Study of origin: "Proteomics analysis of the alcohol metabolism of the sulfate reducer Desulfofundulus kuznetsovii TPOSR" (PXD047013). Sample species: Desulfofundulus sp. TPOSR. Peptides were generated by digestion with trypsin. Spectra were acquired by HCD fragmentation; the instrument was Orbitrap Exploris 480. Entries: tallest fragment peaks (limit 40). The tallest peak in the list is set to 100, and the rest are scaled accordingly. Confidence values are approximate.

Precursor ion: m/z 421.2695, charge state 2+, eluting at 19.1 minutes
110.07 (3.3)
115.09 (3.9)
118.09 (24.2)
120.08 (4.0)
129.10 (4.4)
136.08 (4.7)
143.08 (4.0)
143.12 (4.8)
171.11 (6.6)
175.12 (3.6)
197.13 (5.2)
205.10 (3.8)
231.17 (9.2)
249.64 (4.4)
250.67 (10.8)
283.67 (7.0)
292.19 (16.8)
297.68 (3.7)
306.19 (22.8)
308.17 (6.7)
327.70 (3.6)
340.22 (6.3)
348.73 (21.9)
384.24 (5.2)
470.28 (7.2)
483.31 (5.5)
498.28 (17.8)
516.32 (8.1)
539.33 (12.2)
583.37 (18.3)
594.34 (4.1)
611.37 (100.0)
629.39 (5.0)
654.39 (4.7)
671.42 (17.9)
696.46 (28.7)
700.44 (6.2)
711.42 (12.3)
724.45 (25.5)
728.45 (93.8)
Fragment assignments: 118.09 y1 +V, 231.17 y2 +I, 671.42 y6, 728.45 y7 +G, 171.11 b2 +LG, 384.24 b4 +GR, 483.31 b5 +V, 611.37 b6 +Q, 306.19 b6^2, 724.45 b7 +I, 654.39 y6-NH3, 327.70 y6-NH3^2, 711.42 y7-NH3, 594.34 b6-NH3, 297.68 b6-NH3^2, 143.12 a2, 583.37 a6, 696.46 a7
Match: LGGRVQIV (confident)
Formula: C37H68N12O10
Precursor mass error: +7.5 ppm
Share of listed intensity explained: 70%
Bond coverage: 6 of 7
Neutral mass: 840.524 Da
Specificity: one end was not made by the enzyme
Stretches of unproven order: G3-R4